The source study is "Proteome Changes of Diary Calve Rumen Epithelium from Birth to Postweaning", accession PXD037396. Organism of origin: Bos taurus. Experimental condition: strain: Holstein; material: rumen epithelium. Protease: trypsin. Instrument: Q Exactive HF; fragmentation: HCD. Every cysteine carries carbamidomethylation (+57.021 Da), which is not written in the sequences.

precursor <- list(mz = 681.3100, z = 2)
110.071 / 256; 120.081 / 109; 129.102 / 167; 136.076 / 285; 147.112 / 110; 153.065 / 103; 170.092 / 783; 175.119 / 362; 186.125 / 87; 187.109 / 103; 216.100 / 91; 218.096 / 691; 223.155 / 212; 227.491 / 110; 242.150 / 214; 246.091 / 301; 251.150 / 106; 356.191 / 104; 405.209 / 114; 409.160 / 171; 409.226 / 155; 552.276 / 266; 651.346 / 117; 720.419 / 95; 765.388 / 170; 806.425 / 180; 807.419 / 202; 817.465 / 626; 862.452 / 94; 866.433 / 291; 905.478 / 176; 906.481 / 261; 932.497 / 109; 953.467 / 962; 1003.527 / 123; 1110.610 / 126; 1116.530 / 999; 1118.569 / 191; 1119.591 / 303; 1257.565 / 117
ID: NMYSTNVFTER, very high, 99%
PTMs: none
Chemical formula: C58H88N16O20S
Theoretical neutral mass: 1360.6082 Da
Mass error: -2.0 ppm
Intensity explained: 47%
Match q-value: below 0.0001
Annotated peaks: 120.081 -> Imm-F, 136.076 -> Imm-Y, 175.119 -> y1+, 216.100 -> TN internal, 218.096 -> a2+, 246.091 -> b2+, 405.209 -> y3+, 552.276 -> y4+, 651.346 -> y5+, 765.388 -> y6+, 866.433 -> y7+, 953.467 -> y8+, 1116.530 -> y9+